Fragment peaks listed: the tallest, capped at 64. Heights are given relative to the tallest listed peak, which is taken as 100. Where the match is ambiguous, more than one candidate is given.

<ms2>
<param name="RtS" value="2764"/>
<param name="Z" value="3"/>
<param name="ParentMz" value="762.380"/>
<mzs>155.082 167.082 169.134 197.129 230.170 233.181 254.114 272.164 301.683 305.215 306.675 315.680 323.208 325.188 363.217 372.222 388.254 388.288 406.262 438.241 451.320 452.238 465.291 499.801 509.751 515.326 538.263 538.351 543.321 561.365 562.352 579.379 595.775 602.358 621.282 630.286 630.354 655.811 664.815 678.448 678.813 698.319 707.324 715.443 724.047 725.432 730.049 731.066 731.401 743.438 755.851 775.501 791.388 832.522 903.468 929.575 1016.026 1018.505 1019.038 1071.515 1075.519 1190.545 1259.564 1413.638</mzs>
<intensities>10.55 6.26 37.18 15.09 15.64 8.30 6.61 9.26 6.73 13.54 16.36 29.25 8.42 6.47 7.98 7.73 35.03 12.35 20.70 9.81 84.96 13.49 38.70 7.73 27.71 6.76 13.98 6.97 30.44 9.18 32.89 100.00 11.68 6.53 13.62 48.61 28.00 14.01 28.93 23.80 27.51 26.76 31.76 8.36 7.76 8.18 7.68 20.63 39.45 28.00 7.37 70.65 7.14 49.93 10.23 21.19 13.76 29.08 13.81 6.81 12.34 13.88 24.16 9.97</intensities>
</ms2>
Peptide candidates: {"[TMTpro]-THSLC[Carbamidomethyl]NGDS[Phospho]PGPVQK[TMTpro]": "almost certain"}
PTMs: a TMTpro tag on the N-terminus, carbamidomethylation on C5, phosphorylation on S9 and a TMTpro tag on K15
Elemental formula: C81[13C]14H156N23[15N]4O33PS
Matched intensity: 59%
Bond coverage: 11 of 14
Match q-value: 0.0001
Protein: Kazrin (Kazn, Q69ZS8)
Protein positions: 348-362
Species: Mus musculus
Fragment ions: int PG = 155.082; int PV-CO = 169.134; int PV = 197.129; b2++ = 272.164; intact tag = 305.215; b3-H2O++ = 306.675; b3++ = 315.680; int PVQ = 325.188; b4-H2O++ = 363.217; b4++ = 372.222; y4++ = 388.254; b1 = 406.262; y1 = 451.320; b5++ = 452.238; y6++ = 465.291; y7-H3PO4++ = 499.801; a2 = 515.326; b2 = 543.321; y2-H2O = 561.365; y2-NH3 = 562.352; y2 = 579.379; a3 = 602.358; b3 = 630.354; y3 = 678.448; a4 = 715.443; b4-H2O = 725.432; b4 = 743.438; y4 = 775.501; y5 = 832.522; b5 = 903.468; y6 = 929.575

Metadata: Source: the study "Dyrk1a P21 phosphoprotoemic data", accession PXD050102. The sample was obtained from Mus musculus. Sample conditions: material: whole brain; time: postnatal day 21; extract: phosphopeptide immunoaffinity enrichment. Protein digestion was performed with trypsin. Instrument: Orbitrap Fusion (fragmentation by HCD).